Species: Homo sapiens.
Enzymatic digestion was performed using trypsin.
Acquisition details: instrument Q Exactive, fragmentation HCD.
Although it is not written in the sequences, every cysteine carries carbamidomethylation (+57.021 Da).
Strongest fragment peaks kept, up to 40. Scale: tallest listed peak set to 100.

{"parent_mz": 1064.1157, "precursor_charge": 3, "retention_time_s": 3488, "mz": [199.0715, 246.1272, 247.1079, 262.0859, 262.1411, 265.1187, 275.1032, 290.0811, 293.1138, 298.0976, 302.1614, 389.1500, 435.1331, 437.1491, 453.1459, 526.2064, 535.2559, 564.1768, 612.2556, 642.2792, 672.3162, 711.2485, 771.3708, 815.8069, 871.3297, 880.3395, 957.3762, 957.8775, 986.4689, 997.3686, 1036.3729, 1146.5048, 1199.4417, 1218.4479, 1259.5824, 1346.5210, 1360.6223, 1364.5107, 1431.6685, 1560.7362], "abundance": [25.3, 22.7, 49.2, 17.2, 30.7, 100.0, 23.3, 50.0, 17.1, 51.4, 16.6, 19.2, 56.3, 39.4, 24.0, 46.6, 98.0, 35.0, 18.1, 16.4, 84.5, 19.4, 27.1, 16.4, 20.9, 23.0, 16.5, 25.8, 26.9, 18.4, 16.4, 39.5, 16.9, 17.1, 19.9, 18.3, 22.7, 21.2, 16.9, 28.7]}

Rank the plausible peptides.
EYCEFMHGYFHEEATLCSQVHCLDK
Posterior probability: 99%
Close rivals: none

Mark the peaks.
a_2 = 265.12, y_4 = 535.26, y_5 = 672.32, b_3-H2O = 435.13, internal-HC = 298.10, internal-CE = 290.08, internal-HCLD = 526.21, y_9 = 1146.50, internal-CEF = 437.15, b_4-H2O = 564.18, y_2 = 262.14, y_13 = 1560.74, y_6 = 771.37, y_8 = 986.47, b_15-H2O^2 M+1 = 957.88, b_3 = 453.15, b_2-H2O = 275.10, b_13^2 = 880.34, y_11 = 1360.62, b_10 = 1364.51, b_13-H2O^2 = 871.33, y_10 = 1259.58, b_5-H2O = 711.25, internal-CLD = 389.15, b_7 = 997.37, b_10-H2O = 1346.52, internal-CE-CO = 262.09, b_2 = 293.11, b_9-H2O = 1199.44, y_12 = 1431.67, b_15-H2O^2 = 957.38, b_12^2 = 815.81, b_8-H2O = 1036.37